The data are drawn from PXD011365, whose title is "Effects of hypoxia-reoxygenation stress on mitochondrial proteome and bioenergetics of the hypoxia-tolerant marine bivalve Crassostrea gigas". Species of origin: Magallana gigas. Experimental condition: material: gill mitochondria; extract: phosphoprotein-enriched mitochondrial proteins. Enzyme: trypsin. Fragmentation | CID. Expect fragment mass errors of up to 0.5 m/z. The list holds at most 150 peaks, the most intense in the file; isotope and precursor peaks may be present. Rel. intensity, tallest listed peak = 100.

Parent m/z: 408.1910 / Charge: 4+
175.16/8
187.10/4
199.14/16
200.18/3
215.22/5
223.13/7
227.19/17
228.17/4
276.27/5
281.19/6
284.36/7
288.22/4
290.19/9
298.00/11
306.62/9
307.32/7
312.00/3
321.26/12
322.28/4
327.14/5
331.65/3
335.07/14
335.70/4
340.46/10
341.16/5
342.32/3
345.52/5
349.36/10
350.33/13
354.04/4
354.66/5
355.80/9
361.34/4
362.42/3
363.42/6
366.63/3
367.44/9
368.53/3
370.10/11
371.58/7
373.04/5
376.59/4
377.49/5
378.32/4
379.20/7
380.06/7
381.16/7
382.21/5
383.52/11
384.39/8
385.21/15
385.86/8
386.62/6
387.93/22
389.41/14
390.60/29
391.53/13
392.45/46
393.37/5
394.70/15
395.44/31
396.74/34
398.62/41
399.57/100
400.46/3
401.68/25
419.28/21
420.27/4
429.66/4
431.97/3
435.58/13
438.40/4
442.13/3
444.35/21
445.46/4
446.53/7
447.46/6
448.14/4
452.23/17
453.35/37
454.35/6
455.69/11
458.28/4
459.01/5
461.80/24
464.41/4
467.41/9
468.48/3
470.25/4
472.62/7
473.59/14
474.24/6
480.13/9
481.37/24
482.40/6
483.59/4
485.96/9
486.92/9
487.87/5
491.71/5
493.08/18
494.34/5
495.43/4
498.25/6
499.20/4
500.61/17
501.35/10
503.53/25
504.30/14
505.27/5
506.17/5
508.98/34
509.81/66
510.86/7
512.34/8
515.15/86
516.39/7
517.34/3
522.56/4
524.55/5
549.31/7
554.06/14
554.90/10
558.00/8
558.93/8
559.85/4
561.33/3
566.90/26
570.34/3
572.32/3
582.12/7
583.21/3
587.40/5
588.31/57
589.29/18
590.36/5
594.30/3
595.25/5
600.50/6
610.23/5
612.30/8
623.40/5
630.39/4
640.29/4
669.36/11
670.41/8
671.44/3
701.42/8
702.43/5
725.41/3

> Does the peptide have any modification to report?
Reportable modification: yes; carbamidomethylation on C2.

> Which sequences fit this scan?
SC[Carbamidomethyl]HLNLVHSYEDR
Estimated confidence: very strong, 99%
Other contenders: none close

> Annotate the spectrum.
515.15 y12^3, 509.81 y8^2, 453.35 y7^2, 566.90 y9^2, 481.37 b8^2, 419.28 y3, 385.21 b3, 669.36 y5, 290.19 y2, 306.62 b5^2, 612.30 b5, 175.16 y1, 498.25 b4, 420.27 y3 M+1, 725.41 b6

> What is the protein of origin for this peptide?
SAM domain-containing protein (A0A8W8MZ98), residues 219 to 231 (shared; other genes: 2).